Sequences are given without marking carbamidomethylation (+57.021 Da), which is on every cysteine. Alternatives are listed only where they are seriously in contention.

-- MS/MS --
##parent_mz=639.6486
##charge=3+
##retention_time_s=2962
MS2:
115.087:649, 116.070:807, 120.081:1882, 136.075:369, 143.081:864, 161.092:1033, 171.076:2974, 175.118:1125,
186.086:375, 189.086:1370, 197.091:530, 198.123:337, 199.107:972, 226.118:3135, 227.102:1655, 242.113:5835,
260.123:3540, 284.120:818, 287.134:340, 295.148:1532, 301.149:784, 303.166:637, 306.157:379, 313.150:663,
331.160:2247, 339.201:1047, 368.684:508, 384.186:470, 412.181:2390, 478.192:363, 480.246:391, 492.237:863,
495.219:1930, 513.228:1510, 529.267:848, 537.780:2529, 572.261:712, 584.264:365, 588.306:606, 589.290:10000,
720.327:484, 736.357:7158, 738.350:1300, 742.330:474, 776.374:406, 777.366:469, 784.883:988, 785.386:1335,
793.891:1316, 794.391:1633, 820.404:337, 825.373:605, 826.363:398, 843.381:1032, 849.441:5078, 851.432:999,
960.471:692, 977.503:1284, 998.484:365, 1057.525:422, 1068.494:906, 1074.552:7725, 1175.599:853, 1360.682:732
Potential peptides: {"STAAPEGQTPQIFPWMR": "very high, 99%"}
Modifications: none | Theoretical neutral mass: 1915.9251 Da | Share of listed intensity explained: 89% | From protein: Homeobox protein Hox-B5 (HOXB5, P09067) | Residues: 165-181 | Taxon: Homo sapiens
Peak labels:
175.118: y1
306.157: y2
492.237: y3
589.290: y4
295.148: y4++
736.357: y5
368.684: y5++
849.441: y6
977.503: y7
1074.552: y8
537.780: y8++
1175.599: y9
588.306: y9++
1360.682: y11
793.891: y13++
189.086: b2
260.123: b3
331.160: b4
742.330: b8
843.381: b9
1068.494: b11
572.261: y4-NH3
960.471: y7-NH3
1057.525: y8-NH3
529.267: y8-NH3++
784.883: y13-H2O++
820.404: y14-H2O++
171.076: b2-H2O
242.113: b3-H2O
313.150: b4-H2O
825.373: b9-H2O
161.092: a2
303.166: a4
115.087: int(AA-CO)
143.081: int(AA)
186.086: int(GQ)
198.123: int(PQ-CO)
199.107: int(TP)
226.118: int(PQ)
227.102: int(PE)
287.134: int(GQT)
339.201: int(PQI)
384.186: int(GQTP)
412.181: int(PEGQ)
513.228: int(PEGQT)
120.081: immonium F
785.386: y13-H2O++ 13C
794.391: y13++ 13C

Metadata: Sampled organism(s): Homo sapiens. Fragmented by HCD.